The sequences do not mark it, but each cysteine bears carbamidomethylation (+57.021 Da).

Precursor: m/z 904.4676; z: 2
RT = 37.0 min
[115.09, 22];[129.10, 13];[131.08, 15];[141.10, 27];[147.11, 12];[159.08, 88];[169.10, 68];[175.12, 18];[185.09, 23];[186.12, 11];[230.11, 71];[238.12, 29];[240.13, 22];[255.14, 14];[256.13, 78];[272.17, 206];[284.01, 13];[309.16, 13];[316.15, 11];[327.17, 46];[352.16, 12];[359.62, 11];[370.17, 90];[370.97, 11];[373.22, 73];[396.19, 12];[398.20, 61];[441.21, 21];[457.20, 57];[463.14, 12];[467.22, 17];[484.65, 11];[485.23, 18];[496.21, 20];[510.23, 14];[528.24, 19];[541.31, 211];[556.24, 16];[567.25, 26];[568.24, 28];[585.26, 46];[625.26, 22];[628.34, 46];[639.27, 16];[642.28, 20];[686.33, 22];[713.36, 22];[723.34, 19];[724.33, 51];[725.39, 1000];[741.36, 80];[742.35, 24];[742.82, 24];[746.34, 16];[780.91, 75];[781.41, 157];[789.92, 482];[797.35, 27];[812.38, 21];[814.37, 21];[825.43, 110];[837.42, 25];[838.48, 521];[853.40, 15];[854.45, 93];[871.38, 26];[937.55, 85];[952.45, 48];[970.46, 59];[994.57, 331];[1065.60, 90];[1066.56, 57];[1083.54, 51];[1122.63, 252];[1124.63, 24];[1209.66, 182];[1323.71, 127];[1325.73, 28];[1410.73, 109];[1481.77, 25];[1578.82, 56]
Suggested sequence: SAAPASNSGAGVLPSPATPR (prob. 99%)
Mods: none | Molecular formula: C76H126N24O27 | Error: -1.0 ppm | Matched intensity: 85% | Protein match: Mediator of RNA polymerase II transcription subunit 13-like (MED13L, Q71F56) | Protein positions: 1026-1045 | Taxon: Homo sapiens | Measured neutral mass: 1806.921 Da | Residues the ladder does not order: S1-A2, P16-A17
Peak identities: 131.08 (a2); 141.10 (internal-AP-CO); 159.08 (b2); 169.10 (internal-AP); 175.12 (y1); 185.09 (internal-PS); 230.11 (b3); 238.12 (internal-PAS-H2O); 240.13 (internal-AAP); 255.14 (y2-NH3); 256.13 (internal-PAS); 272.17 (y2); 309.16 (b4-H2O); 327.17 (b4); 370.17 (internal-PASN); 373.22 (y3); 398.20 (b5); 457.20 (internal-PASNS); 467.22 (b6-H2O); 485.23 (b6); 541.31 (y5); 628.34 (y6); 725.39 (y7); 780.91 (y17-H2O++); 781.41 (y17-NH3++); 789.92 (y17++); 797.35 (b10-NH3); 814.37 (b10); 825.43 (y18++); 838.48 (y8); 871.38 (b11); 937.55 (y9); 952.45 (b12-H2O); 970.46 (b12); 994.57 (y10); 1065.60 (y11); 1083.54 (b13); 1122.63 (y12); 1209.66 (y13); 1323.71 (y14); 1410.73 (y15); 1481.77 (y16); 1578.82 (y17)

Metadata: Organism: Homo sapiens. How were the ions fragmented? By HCD.